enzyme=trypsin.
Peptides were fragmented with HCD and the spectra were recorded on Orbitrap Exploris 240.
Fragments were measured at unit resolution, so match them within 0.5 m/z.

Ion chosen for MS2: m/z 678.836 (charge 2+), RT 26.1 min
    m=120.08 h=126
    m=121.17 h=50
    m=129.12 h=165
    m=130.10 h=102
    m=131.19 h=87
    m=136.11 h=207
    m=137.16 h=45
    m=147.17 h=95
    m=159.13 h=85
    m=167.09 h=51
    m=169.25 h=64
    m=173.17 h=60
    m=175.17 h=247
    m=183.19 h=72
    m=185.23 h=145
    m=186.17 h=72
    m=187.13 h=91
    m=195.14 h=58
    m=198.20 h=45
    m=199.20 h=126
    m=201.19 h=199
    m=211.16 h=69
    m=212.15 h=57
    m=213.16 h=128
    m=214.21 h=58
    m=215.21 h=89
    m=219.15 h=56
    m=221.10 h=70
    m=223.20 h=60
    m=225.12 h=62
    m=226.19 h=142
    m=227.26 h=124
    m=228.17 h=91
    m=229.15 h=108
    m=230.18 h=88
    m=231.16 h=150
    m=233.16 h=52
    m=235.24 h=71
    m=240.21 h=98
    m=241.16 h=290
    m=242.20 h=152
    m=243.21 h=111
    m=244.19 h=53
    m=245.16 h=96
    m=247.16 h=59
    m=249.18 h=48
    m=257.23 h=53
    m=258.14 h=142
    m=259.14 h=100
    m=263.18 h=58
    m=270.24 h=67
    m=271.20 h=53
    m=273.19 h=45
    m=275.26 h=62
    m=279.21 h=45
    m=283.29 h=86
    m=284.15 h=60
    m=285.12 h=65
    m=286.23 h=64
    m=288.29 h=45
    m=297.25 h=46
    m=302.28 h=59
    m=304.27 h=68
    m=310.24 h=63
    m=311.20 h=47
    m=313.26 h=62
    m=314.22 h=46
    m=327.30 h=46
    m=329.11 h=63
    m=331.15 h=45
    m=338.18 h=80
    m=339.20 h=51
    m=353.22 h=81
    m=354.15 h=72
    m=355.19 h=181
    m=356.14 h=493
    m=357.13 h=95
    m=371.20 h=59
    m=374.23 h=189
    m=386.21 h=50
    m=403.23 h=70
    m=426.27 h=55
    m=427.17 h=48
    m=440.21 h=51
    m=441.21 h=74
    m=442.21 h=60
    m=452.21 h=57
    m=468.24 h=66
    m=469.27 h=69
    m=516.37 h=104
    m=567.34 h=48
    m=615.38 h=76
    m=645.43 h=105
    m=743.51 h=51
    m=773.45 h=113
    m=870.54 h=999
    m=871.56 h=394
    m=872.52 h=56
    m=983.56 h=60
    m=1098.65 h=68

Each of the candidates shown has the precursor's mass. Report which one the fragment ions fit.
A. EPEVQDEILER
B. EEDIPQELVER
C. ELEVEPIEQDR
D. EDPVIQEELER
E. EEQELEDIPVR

B
The b and y ion matches total 5 for A, 11 for B, 3 for C, 5 for D and 5 for E.

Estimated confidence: 0.99
Peak identities: 870.54 y7 | 356.14 b3-H2O | 871.56 y7+i | 241.16 b2-H2O | 175.17 y1 | 374.23 b3 | 231.16 a2 | 773.45 y6 | 645.43 y5 | 516.37 y4 | 259.14 b2 | 357.13 b3-H2O+i | 403.23 y3 | 469.27 b4-H2O | 1098.65 y9 | 304.27 y2 | 983.56 y8